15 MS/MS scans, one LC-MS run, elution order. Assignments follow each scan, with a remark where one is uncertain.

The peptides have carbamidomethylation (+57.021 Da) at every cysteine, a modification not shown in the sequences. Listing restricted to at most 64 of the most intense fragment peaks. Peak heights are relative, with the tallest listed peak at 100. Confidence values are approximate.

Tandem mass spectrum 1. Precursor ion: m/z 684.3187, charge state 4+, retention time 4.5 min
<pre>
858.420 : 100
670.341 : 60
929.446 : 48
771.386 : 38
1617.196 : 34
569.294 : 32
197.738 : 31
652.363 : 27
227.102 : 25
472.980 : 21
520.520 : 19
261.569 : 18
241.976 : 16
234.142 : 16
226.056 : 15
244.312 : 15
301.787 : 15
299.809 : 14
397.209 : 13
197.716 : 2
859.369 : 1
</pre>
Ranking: not identified
Measured neutral mass: 2733.246 Da

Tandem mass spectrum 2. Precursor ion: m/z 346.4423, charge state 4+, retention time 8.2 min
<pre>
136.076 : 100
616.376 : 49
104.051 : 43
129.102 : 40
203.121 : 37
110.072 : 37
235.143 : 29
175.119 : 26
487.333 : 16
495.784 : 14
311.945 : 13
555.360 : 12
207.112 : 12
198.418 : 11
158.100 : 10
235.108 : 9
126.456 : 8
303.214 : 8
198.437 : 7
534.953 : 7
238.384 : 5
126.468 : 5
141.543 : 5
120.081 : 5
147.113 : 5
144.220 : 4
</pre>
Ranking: not identified
Measured neutral mass: 1381.740 Da

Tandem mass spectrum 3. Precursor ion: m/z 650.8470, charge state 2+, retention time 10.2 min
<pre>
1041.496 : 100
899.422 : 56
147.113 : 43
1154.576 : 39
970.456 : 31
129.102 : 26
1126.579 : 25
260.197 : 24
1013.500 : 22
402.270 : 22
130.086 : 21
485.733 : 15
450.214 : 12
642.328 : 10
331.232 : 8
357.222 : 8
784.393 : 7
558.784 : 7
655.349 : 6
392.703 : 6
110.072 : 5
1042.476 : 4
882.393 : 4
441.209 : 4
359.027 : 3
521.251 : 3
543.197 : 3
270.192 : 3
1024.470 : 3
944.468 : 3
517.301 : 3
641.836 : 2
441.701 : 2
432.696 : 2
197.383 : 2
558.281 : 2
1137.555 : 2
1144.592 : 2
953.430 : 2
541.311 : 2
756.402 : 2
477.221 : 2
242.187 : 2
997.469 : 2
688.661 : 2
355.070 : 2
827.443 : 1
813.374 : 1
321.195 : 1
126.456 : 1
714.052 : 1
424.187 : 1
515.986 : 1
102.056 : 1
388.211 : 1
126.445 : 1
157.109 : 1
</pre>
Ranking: no confident match
Measured neutral mass: 1299.679 Da

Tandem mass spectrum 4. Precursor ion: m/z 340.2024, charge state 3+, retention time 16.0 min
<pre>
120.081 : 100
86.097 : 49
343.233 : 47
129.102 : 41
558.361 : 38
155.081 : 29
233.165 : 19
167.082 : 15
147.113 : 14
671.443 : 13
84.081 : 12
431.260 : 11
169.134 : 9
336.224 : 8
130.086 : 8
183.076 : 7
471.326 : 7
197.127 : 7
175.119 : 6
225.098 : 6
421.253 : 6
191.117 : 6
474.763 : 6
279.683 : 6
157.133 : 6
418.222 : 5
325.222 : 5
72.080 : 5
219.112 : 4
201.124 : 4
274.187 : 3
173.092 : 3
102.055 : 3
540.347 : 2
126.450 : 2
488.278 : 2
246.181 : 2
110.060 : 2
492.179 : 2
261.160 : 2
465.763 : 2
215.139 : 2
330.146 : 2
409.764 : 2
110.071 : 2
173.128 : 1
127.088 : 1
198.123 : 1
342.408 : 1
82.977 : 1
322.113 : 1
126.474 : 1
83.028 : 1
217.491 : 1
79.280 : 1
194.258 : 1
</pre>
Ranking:
* AEFLARRR (prob. 40%)
Measured neutral mass: 1017.585 Da
Interpreted peaks:
m/z 86.097: L/I immonium
m/z 102.055: E immonium
m/z 120.081: F immonium
m/z 173.092: a2
m/z 175.119: y1
m/z 183.076: b2-H2O
m/z 233.165: internal-FL-CO
m/z 261.160: internal-FL
m/z 279.683: y4++
m/z 330.146: b3-H2O
m/z 336.224: y5++
m/z 409.764: y6++
m/z 465.763: y7-NH3++
m/z 540.347: y4-H2O
m/z 558.361: y4
m/z 671.443: y5

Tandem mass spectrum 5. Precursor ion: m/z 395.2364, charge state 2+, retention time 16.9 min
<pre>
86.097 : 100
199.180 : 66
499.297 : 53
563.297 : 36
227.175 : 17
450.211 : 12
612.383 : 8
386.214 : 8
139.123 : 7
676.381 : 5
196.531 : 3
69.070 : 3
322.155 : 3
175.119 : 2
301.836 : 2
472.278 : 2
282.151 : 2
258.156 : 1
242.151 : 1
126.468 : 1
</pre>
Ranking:
* LIALGM(ox)R (prob. 65%)
Measured neutral mass: 788.458 Da
Interpreted peaks:
m/z 86.097: L/I immonium
m/z 175.119: y1
m/z 199.180: a2
m/z 227.175: b2
m/z 242.151: internal-ALG
m/z 258.156: y2-CH4SO
m/z 282.151: y5++
m/z 322.155: y2
m/z 499.297: y5-CH4SO
m/z 563.297: y5
m/z 612.383: y6-CH4SO
m/z 676.381: y6

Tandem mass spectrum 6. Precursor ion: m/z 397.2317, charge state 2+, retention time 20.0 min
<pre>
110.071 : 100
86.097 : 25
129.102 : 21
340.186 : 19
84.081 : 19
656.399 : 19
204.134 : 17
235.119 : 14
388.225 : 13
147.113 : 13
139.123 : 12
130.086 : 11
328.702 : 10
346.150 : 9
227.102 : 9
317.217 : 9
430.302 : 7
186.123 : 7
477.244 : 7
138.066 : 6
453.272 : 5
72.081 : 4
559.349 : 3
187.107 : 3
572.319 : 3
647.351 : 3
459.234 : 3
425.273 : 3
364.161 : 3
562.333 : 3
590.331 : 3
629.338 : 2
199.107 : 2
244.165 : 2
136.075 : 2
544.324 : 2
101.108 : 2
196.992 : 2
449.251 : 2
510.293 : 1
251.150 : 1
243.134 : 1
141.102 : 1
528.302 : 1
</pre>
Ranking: none found
Measured neutral mass: 792.449 Da

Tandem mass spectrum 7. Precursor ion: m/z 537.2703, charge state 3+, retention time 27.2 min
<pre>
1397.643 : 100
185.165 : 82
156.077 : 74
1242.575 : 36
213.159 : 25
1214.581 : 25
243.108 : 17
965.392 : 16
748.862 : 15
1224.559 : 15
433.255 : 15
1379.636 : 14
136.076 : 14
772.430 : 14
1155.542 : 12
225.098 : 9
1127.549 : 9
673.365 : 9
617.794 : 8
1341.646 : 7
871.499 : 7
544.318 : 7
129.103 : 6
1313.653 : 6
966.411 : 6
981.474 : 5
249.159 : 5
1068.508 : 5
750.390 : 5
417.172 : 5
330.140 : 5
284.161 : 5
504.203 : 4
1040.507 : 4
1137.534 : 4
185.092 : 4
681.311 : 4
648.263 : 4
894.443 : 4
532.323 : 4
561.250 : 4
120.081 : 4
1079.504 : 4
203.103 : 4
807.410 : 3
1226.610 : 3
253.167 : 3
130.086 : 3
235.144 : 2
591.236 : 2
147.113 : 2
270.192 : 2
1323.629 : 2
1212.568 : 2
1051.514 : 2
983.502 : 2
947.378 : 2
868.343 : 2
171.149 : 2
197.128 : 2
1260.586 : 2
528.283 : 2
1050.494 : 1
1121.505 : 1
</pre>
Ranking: no peptide assigned
Measured neutral mass: 1608.789 Da

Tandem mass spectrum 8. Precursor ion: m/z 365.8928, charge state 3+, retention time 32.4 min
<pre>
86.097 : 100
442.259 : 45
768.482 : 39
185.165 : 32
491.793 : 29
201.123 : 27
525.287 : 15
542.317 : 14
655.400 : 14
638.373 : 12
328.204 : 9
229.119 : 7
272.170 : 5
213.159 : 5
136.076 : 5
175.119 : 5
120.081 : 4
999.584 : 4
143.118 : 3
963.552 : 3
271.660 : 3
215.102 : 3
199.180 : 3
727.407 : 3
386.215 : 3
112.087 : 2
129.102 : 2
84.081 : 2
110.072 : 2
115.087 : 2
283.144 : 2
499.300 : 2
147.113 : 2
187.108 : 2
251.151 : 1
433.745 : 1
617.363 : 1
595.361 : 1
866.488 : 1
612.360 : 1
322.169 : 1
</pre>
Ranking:
* LVREPIAAAR (prob. 75%)
Measured neutral mass: 1094.657 Da
Interpreted peaks:
m/z 86.097: L/I immonium
m/z 112.087: R-NH3 immonium
m/z 175.119: y1
m/z 185.165: a2
m/z 213.159: b2
m/z 433.745: y8-NH3++
m/z 442.259: y8++
m/z 491.793: y9++
m/z 595.361: b5
m/z 727.407: y7
m/z 866.488: y8-NH3

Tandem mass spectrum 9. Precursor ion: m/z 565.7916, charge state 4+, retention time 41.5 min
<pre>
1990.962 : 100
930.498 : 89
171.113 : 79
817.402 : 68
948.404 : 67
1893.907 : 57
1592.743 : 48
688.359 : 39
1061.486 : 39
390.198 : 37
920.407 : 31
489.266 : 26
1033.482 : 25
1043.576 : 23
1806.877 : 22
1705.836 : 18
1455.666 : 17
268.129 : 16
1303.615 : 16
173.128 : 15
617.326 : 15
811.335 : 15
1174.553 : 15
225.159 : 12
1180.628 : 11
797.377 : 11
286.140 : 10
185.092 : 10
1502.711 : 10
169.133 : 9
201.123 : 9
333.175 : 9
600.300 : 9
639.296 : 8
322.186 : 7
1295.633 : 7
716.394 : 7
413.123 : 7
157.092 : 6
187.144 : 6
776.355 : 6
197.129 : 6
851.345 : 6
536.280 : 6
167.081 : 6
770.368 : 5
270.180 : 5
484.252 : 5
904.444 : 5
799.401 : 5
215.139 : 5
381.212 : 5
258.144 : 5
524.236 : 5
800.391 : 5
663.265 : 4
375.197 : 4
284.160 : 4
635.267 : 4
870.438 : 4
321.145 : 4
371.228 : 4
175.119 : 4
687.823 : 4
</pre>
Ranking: unidentified
Measured neutral mass: 2259.137 Da

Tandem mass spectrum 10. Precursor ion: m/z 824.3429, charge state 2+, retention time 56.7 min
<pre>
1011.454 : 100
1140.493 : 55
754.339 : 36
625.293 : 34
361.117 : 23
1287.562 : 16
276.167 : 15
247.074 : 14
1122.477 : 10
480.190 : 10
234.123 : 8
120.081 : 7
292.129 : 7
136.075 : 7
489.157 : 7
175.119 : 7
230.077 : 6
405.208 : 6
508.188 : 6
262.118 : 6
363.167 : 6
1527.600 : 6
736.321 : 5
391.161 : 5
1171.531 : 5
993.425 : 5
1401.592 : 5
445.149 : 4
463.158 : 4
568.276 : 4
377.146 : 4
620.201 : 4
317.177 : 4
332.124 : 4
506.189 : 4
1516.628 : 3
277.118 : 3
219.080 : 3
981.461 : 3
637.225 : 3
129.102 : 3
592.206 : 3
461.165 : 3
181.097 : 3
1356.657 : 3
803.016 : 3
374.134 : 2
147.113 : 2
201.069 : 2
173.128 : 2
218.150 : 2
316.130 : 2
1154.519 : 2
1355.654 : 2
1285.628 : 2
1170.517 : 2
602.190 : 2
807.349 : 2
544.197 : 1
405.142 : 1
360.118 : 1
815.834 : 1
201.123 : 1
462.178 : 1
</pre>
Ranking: no peptide assigned
Measured neutral mass: 1646.671 Da

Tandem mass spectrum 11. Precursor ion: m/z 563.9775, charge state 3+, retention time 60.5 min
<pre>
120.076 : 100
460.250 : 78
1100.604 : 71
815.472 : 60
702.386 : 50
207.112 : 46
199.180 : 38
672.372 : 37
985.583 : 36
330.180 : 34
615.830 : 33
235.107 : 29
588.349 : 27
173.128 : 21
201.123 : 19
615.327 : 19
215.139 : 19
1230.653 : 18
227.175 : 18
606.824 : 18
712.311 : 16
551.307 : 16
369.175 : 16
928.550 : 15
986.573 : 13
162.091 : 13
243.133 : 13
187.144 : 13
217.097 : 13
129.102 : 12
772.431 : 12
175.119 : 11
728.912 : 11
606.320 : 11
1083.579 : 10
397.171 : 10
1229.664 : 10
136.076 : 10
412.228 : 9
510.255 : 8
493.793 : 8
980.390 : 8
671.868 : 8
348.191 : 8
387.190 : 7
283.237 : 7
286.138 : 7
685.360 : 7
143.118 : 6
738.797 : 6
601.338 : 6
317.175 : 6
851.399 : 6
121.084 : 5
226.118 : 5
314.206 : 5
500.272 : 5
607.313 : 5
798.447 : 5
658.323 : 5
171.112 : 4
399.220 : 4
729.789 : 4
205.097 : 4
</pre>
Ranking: no peptide assigned
Measured neutral mass: 1688.911 Da

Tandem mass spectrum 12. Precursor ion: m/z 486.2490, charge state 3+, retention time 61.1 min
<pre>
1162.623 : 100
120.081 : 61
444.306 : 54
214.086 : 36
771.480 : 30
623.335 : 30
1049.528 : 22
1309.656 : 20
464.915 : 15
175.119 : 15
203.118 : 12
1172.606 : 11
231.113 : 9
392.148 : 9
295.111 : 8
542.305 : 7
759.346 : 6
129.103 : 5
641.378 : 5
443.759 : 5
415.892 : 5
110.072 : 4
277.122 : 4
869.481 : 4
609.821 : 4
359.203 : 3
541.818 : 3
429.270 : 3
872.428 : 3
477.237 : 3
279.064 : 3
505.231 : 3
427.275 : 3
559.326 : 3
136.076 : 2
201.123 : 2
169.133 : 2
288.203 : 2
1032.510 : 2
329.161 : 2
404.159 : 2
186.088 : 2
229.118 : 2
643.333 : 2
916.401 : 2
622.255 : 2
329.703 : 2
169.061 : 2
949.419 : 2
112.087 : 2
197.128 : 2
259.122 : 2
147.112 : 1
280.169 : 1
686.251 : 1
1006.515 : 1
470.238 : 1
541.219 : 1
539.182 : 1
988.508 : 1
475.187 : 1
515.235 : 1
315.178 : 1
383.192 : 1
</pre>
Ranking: none found
Measured neutral mass: 1455.725 Da

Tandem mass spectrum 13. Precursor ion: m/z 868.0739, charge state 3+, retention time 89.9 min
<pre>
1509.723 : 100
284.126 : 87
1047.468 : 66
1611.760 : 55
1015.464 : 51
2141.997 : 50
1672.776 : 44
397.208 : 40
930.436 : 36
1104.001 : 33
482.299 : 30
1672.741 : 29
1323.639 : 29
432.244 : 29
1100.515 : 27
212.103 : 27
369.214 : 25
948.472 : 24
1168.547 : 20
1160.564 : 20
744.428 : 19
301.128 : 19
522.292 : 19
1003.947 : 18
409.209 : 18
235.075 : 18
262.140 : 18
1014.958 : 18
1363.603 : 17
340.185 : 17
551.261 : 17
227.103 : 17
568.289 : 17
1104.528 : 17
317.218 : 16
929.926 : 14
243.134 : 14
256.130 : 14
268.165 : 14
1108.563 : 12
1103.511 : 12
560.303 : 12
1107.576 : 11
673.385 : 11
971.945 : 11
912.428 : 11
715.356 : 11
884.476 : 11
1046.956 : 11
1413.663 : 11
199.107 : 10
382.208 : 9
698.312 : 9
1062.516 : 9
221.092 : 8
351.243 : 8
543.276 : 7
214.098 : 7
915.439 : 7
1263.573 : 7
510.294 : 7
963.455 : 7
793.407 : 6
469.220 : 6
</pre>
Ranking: unidentified
Measured neutral mass: 2601.200 Da

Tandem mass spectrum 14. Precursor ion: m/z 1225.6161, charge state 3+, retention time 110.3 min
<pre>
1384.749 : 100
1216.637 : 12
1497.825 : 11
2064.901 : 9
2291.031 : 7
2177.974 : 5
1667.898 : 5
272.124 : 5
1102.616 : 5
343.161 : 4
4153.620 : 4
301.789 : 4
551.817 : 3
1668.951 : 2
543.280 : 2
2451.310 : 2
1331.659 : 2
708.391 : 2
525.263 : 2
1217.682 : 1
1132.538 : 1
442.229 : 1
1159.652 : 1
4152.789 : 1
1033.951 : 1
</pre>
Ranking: none found
Measured neutral mass: 3673.826 Da

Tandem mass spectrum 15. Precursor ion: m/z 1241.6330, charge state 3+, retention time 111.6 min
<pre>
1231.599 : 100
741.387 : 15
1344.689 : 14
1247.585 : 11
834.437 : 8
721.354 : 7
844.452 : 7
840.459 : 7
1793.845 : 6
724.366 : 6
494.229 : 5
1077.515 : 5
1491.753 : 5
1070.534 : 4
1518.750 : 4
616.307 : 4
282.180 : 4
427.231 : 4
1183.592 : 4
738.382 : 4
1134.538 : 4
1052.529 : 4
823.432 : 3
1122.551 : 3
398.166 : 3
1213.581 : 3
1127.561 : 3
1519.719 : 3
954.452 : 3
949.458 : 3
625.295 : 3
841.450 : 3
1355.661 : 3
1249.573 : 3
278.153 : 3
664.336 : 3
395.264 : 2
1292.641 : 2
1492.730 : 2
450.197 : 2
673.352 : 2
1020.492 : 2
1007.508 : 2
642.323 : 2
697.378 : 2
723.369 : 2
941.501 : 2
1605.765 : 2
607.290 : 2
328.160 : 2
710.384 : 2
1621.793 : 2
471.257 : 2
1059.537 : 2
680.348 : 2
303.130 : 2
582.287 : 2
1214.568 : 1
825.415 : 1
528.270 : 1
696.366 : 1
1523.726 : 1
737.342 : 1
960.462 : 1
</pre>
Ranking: unknown
Measured neutral mass: 3721.877 Da

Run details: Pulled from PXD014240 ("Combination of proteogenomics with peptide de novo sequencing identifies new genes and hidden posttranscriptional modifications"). This sample is of Sordaria macrospora origin. Sample conditions: strain: R19027 (wild type); genotype: wild type; genome: PRJNA391581; material: mycelium; time: 7 days; medium: BMM liquid medium; method: trypsin digestion, pH 8. The peptides come from proteins digested with trypsin.